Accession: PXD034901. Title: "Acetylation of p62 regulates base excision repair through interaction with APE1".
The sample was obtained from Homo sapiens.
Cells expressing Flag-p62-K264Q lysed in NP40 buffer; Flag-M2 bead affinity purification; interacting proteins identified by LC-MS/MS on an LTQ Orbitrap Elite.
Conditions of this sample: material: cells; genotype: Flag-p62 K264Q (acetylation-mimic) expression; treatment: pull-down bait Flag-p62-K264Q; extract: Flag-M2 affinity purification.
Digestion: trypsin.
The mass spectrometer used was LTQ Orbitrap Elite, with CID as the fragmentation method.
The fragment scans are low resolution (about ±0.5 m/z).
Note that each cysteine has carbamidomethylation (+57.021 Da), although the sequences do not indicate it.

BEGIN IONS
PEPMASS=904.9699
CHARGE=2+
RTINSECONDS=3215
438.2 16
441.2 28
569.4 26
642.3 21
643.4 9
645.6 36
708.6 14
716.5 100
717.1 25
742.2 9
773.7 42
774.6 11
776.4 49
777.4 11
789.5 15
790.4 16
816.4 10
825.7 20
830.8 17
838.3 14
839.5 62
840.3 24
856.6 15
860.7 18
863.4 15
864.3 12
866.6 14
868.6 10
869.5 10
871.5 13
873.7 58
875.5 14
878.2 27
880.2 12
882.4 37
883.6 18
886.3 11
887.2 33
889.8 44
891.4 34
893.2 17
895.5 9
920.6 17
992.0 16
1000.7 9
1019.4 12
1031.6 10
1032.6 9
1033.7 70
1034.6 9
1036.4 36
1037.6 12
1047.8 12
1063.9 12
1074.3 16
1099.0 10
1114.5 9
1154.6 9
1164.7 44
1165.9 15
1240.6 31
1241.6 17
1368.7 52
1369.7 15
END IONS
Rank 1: FDDPGLMLM(+15.99)GFKPLVL [almost certain]
Monoisotopic mass: 1807.9253 Da | Explained intensity: 48% | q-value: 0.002 | From protein: X-ray repair cross-complementing protein 6 (XRCC6, P12956) | Location: 340-355 | Protein's organism: Homo sapiens
Peaks accounted for: 716.5 is y6; 1033.7 is y9; 839.5 is b15(2+); 1368.7 is b12; 776.4 is b7; 1164.7 is y10; 773.7 is y7; 645.6 is b6; 1036.4 is b9; 1240.6 is b11; 441.2 is y4; 569.4 is y5; 1241.6 is b11 iso1; 920.6 is y8; 1369.7 is b12 iso1; 1165.9 is y10 iso1; 871.5 is b8-H2O; 1037.6 is b9 iso1; 777.4 is b7 iso1; 774.6 is y7 iso1; 1034.6 is y9 iso1